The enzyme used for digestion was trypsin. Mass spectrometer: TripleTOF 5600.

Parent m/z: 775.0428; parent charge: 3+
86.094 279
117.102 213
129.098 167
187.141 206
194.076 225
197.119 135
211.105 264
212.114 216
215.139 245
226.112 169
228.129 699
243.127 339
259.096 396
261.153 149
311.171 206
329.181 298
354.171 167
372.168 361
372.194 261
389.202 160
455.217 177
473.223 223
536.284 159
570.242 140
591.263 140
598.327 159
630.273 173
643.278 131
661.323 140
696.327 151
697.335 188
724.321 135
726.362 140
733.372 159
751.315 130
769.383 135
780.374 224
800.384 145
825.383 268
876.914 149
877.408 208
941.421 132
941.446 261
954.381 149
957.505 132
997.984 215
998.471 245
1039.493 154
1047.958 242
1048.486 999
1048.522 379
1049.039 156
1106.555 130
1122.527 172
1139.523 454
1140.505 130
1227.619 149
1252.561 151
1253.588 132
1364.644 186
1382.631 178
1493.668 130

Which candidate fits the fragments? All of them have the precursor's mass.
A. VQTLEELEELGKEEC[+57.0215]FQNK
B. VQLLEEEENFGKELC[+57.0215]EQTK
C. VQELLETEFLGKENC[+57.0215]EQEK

It's A: VQTLEELEELGKEEC[+57.0215]FQNK.

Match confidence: confident
Fragment annotation: 86.094 immonium L/I; 211.105 b2-NH3; 261.153 y2; 311.171 b3-H2O; 329.181 b3; 372.194 y3-NH3; 473.223 int(TLEE); 536.284 y4; 696.327 y5; 876.914 y14^2; 877.408 y14^2 iso1; 941.421 y15^2; 954.381 y7; 997.984 y16^2; 1039.493 y17-H2O^2; 1048.486 y17^2; 1139.523 y9; 1493.668 y12-NH3